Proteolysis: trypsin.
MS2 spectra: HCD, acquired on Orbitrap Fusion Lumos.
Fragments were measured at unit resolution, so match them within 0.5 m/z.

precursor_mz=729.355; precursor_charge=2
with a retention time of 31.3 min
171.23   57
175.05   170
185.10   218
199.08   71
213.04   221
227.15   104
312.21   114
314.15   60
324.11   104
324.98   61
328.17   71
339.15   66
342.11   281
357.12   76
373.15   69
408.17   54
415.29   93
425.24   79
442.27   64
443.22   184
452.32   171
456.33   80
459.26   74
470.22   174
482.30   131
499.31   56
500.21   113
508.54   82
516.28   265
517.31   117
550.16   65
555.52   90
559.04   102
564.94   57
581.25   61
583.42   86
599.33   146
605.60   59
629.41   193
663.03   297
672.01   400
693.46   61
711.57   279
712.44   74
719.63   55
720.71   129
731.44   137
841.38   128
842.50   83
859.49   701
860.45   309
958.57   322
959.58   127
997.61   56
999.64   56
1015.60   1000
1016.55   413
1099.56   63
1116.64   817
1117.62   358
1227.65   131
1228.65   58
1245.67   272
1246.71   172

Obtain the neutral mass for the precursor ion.
Take the m/z, subtract 1.00728, multiply what remains by 2, and you get 1456.695 Da.

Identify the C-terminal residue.
It is arginine (R).

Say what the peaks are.
mz,ion
175.05,y1+ +R
312.21,y2+ +H
459.26,y3+ +F
516.28,y4+ +G
629.41,y5+ +L
859.49,y7+ +ET
958.57,y8+ +V
1015.60,y9+ +G
508.54,y9++
1116.64,y10+ +T
559.04,y10++
1245.67,y11+ +E
672.01,y12++ +P
213.04,b2+ +DP
342.11,b3+ +E
443.22,b4+ +T
500.21,b5+ +G
599.33,b6+ +V
999.64,b10+
442.27,y3-NH3+
841.38,y7-H2O+
997.61,y9-H2O+
1099.56,y10-NH3+
1227.65,y11-H2O+
663.03,y12-H2O++
324.11,b3-H2O+
425.24,b4-H2O+
482.30,b5-H2O+
581.25,b6-H2O+
185.10,a2+
314.15,a3+
415.29,a4+
720.71,parent-H2O++
517.31,y4+ M+1
860.45,y7+ M+1
959.58,y8+ M+1
1016.55,y9+ M+1
1117.62,y10+ M+1
1246.71,y11+ M+1

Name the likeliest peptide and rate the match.
DPETGVETLGFHR (0.99)

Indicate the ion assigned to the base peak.
Ion: y9+. m/z: 1015.60. Corresponds to the last 9 residues (GVETLGFHR), charge 1+.

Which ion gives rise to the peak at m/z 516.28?
At m/z 516.28 the ion is y4+, which denotes the last 4 residues (GFHR), charge 1+.